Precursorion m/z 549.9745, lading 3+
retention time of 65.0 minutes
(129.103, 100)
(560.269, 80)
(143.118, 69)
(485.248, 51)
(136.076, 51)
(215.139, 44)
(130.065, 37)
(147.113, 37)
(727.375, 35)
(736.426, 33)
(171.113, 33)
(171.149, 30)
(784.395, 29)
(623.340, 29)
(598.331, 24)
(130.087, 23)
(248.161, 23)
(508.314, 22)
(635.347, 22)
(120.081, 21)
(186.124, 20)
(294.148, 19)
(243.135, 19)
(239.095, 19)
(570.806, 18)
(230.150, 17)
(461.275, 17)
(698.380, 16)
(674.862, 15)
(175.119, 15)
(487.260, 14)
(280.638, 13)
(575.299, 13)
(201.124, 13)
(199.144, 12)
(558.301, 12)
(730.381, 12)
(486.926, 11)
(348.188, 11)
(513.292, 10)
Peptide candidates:
* RAQELEGKLN(deam)FLTK, probability 99%
PTMs: deamidation on N10 | Calculated mass: 1646.8992 Da | Mass error: +1.5 ppm | Intensity explained: 45% | Backbone bonds with an ion: 9 of 13 | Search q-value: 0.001 | Taxon: Homo sapiens | Neutral mass: 1646.902 Da
Marked peaks:
ion	m/z
y1	147.113
y2	248.161
y4	508.314
y5	623.340
y6	736.426
y8++	461.275
b4	485.248
b5	598.331
b6	727.375
b7	784.395
b9++	513.292
b10++	570.806
y1-H2O	129.103
y1-NH3	130.087
y2-H2O	230.150
imm(F)	120.081

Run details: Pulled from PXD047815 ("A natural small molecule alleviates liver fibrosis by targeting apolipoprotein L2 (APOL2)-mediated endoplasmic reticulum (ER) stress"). Sampled organism(s): Homo sapiens. Digestion of the proteins employed trypsin. Instrument used: Q Exactive. Fragmentation used: HCD.